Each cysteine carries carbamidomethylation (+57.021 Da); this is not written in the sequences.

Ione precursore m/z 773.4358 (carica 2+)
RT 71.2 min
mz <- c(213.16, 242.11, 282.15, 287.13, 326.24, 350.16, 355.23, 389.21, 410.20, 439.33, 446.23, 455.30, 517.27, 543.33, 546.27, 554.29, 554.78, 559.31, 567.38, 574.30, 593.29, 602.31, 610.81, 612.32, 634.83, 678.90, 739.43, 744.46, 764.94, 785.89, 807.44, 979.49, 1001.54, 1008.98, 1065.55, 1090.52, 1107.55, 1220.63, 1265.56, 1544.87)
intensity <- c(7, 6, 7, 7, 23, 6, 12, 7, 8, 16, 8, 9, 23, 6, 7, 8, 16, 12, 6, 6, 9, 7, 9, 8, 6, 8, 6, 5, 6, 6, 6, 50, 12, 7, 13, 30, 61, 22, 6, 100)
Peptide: VLLLQN[+0.9840]GNFNTAIK (medium, 80%)
Annotated peaks:
mz,ion
213.16,b2
287.13,internal-NTA
326.24,b3
355.23,internal-LLQ
439.33,b4
554.29,y10(2+)
567.38,b5
602.31,y11-17(2+)
610.81,y11(2+)
739.43,b7
807.44,y7
979.49,y9
1090.52,y10-17
1107.55,y10
1220.63,y11

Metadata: The biological source of the sample is Flavobacterium johnsoniae. Sample details: medium: CYE medium. Proteins were subjected to digestion with trypsin. Which instrument? timsTOF Pro.